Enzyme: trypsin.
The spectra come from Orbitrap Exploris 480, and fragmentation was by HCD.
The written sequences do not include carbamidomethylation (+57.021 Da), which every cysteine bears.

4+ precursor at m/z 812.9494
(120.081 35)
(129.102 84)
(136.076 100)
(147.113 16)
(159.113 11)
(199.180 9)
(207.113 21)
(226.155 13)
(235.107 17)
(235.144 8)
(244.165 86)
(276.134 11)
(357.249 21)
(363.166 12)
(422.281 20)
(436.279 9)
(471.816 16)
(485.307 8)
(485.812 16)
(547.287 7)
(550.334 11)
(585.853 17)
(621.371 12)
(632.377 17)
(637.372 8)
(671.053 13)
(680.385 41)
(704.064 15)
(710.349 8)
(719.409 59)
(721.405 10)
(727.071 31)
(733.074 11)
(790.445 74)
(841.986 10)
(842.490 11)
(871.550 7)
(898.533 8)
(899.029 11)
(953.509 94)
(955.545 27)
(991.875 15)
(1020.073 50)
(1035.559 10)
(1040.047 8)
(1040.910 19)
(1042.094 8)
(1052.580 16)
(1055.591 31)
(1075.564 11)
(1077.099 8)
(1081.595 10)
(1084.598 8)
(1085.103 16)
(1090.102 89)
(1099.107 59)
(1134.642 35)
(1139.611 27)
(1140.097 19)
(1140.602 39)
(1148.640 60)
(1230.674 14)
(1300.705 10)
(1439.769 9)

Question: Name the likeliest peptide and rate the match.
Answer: KFVIRNIVEAAAVRDINEASVYASFQLPK
Probability: 99%

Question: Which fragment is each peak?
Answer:
* 120.08 = Imm-F
* 129.10 = y1-H2O
* 136.08 = Imm-Y
* 147.11 = y1
* 207.11 = internal YA-CO
* 226.16 = y2-H2O
* 235.11 = internal YA
* 244.17 = y2
* 276.13 = internal FQ
* 357.25 = y3
* 363.17 = internal SFQ
* 436.28 = b7++
* 485.31 = y4
* 485.81 = b8++
* 550.33 = b9++
* 585.85 = b10++
* 621.37 = b11++
* 632.38 = y5
* 637.37 = b17+++
* 680.39 = b18+++
* 704.06 = b19+++
* 719.41 = y6
* 733.07 = b20+++
* 790.45 = y7
* 841.99 = b15++
* 842.49 = b15++ isotope
* 871.55 = b7
* 898.53 = b16++
* 899.03 = b16++ isotope
* 953.51 = y8
* 955.55 = b17++
* 991.88 = y27+++
* 1020.07 = b18++
* 1035.56 = y9-NH3
* 1040.05 = y19++
* 1052.58 = y9
* 1055.59 = b19++
* 1075.56 = y20++
* 1090.10 = b20-H2O++
* 1099.11 = b20++
* 1139.61 = y10
* 1140.10 = y21++
* 1140.60 = y21++ isotope
* 1148.64 = b21++
* 1300.71 = b24-NH3++